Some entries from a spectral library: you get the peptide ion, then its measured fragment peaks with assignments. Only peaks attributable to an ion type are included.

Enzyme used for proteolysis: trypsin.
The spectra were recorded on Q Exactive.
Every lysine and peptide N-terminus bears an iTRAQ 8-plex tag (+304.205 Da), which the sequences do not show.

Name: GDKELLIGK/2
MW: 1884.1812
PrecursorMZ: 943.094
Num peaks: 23
305.208 748 whole tag
362.233 180 b1
451.314 658 y1
477.257 900 b2
508.335 999 y2
519.808 61 b4^2
576.343 264 b5^2
621.422 329 y3
632.885 373 b6^2
689.428 76 b7^2
704.970 362 y7^2
734.502 190 y4
847.581 229 y5
934.080 107 precursor-H2O^2
976.637 103 y6
1038.594 320 b4
1151.683 429 b5
1236.761 186 a6
1264.759 648 b6
1360.796 357 b7-NH3
1377.858 470 b7
1408.915 263 y7
1434.871 77 b8
Conf.: secure

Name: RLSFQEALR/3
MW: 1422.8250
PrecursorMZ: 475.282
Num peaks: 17
101.071 379 immonium Q
102.055 280 immonium E
112.087 107 immonium R-NH3
158.092 300 y1-NH3
175.118 999 y1
231.159 115 b1^2
288.203 82 y2
359.239 119 y3
468.781 421 b5^2
488.281 264 y4
533.302 552 b6^2
557.367 102 b2-NH3
568.817 394 b7^2
599.313 296 y5-NH3
616.340 261 y5
644.401 97 b3-NH3
850.431 104 y7
Conf.: secure

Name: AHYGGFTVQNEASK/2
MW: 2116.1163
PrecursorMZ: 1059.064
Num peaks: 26
110.072 183 immonium H
273.134 78 internal HY-CO
301.127 51 internal HY
305.210 290 whole tag
348.252 70 a1
376.247 999 b1
451.313 320 y1
485.308 319 a2
510.767 157 b7-H2O^2
513.306 581 b2
538.347 307 y2
609.381 180 y3
648.373 153 a3
676.368 296 b3
733.390 68 b4
738.423 75 y4
790.414 68 b5
852.467 71 y5
871.440 78 y13^2
937.480 91 b6
963.502 65 y6-NH3
1020.526 90 b7-H2O
1050.046 79 precursor-H2O^2
1180.649 59 y8
1265.651 67 b9
1441.740 78 y11
Conf.: secure

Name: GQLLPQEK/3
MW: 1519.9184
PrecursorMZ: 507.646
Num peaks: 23
101.071 59 immonium Q
198.124 52 internal PQ-CO
226.118 192 internal PQ
226.162 15 y1^2
305.209 55 whole tag
345.707 66 y3-H2O^2
355.161 64 internal PQE
362.232 198 b1
394.726 76 y4-NH3^2
403.239 209 y4^2
451.316 233 y1
462.297 148 a2
490.291 999 b2
562.351 29 y2-H2O
575.381 169 a3
580.359 235 y2
603.375 707 b3
688.462 60 a4
690.407 20 y3-H2O
691.385 82 y3-NH3
708.413 58 y3
716.458 154 b4
805.470 310 y4
Conf.: secure

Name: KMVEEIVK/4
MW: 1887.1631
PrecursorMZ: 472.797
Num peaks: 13
102.055 249 immonium E
104.053 32 immonium M
229.117 28 internal VE
241.082 39 internal EE-H2O
259.093 104 internal EE
305.210 180 whole tag
369.257 613 b1^2
434.778 641 b2^2
451.315 967 y1
484.311 415 b3^2
548.833 613 b4^2
550.383 354 y2
613.354 999 b5^2
Conf.: secure

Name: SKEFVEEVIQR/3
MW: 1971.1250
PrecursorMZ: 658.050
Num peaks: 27
101.071 285 immonium Q
102.056 127 immonium E
112.087 97 immonium R-NH3
158.092 116 y1-NH3
175.119 999 y1
286.151 265 y2-NH3
303.175 94 y2
305.212 511 whole tag
392.245 272 b1
399.235 79 y3-NH3
412.775 87 b2^2
416.261 124 y3
477.298 700 b3^2
515.330 377 y4
550.831 388 b4^2
600.366 141 b5^2
644.370 578 y5
652.050 125 precursor-H2O^3
664.885 119 b6^2
729.405 696 b7^2
755.397 115 y6-H2O
773.416 567 y6
778.936 247 b8^2
872.484 519 y7
1019.545 351 y8
1130.585 115 y9-H2O
1148.587 341 y9
Conf.: secure